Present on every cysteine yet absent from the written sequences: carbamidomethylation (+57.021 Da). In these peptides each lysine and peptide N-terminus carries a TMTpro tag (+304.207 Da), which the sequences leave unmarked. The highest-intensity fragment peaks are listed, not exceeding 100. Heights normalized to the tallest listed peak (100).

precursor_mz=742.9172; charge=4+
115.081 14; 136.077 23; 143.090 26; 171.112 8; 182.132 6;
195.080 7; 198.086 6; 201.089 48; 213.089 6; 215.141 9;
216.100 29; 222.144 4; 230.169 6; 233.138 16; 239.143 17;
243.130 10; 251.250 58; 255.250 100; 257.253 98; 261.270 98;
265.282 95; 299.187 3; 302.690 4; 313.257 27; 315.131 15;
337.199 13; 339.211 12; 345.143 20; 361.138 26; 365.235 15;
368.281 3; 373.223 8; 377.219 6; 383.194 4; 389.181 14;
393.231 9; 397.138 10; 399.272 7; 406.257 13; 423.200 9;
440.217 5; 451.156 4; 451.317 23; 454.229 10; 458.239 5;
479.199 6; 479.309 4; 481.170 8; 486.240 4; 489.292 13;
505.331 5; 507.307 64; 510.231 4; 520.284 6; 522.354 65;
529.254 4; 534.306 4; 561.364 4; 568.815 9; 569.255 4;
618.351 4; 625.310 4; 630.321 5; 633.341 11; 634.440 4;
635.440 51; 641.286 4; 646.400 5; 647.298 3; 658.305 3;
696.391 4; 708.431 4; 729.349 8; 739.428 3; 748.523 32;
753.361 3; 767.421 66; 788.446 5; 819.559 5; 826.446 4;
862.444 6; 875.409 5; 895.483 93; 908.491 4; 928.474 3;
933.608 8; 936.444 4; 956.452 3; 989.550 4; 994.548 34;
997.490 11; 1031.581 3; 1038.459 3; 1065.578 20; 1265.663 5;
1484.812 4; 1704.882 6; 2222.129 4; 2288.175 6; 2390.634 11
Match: TTPYQVAAEISQELAENAIIAK
Confidence in the match: secure
Mods: only the fixed ones | Elemental formula: C120[13C]14H220N28[15N]4O42 | Intensity explained: 35% | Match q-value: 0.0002 | Observed mass: 2967.640 Da
Annotation: 136.077 = Imm-Y; 315.131 = int(AEN); 389.181 = int(PYQ); 406.257 = b1; 451.317 = y1; 479.309 = a2; 489.292 = b2-H2O; 505.331 = y2-NH3; 507.307 = b2; 522.354 = y2; 630.321 = int(PYQVAA); 635.440 = y3; 739.428 = a4; 748.523 = y4; 767.421 = b4; 819.559 = y5; 895.483 = b5; 933.608 = y6; 994.548 = b6; 1065.578 = b7; 1265.663 = b9; 1484.812 = p(2+); 1704.882 = b13-H2O

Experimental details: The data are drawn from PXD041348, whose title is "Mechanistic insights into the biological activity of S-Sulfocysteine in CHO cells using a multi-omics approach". Source organism: Cricetulus griseus. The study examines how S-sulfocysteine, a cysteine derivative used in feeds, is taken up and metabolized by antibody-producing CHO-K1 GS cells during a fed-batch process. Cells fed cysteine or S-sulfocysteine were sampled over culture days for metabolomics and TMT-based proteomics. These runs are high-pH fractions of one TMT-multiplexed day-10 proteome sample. Experimental condition: run type: fraction series; strain: CHO-K1 GS; material: cells; extract: tryptic peptides, high pH reversed-phase fraction; fraction: fraction 3. For digestion, trypsin was used. MS instrument: timsTOF Pro.